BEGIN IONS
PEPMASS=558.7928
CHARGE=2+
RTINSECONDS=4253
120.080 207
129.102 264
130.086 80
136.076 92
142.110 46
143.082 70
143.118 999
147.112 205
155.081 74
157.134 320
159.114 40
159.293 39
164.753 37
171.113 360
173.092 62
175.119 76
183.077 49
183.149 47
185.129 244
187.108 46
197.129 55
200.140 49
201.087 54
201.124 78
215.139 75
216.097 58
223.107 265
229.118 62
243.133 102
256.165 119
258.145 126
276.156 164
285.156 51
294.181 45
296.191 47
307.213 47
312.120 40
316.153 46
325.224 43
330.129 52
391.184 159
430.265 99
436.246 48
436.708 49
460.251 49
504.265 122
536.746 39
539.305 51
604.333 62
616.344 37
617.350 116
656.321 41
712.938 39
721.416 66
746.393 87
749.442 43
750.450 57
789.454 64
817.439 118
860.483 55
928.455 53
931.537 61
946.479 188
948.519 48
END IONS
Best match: GIEAELLDEK
Conf.: secure
Formula: C48H81N11O19 | Precursor error: +0.0 ppm | Matched intensity: 54% | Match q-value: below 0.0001 | Protein match: Ribonucleoside-diphosphate reductase (nrdA, Q1LIR6) | Location: 268-277 | Precursor neutral mass: 1115.571 Da | Residues whose order the peaks leave open: G1-I2
Labelled peaks:
ion	m/z
y1-H2O	129.102
y1-NH3	130.086
a2	143.118
y1	147.112
b2	171.113
internal EA-CO	173.092
internal EA-H2O	183.077
internal EA	201.087
internal LD-CO	201.124
internal IE-CO	215.139
internal LD	229.118
internal IE	243.133
y2-H2O	258.145
y2	276.156
internal EAE-H2O	312.120
internal EAE	330.129
y3	391.184
y4	504.265
y5	617.350
y6	746.393
y7	817.439
y8-H2O	928.455
y8	946.479

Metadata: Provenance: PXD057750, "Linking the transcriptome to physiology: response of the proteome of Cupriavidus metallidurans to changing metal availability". The analysed material came from Cupriavidus metallidurans CH34. Proteins were digested with trypsin. The instrument in this experiment was Orbitrap Exploris 480; ions were fragmented by HCD.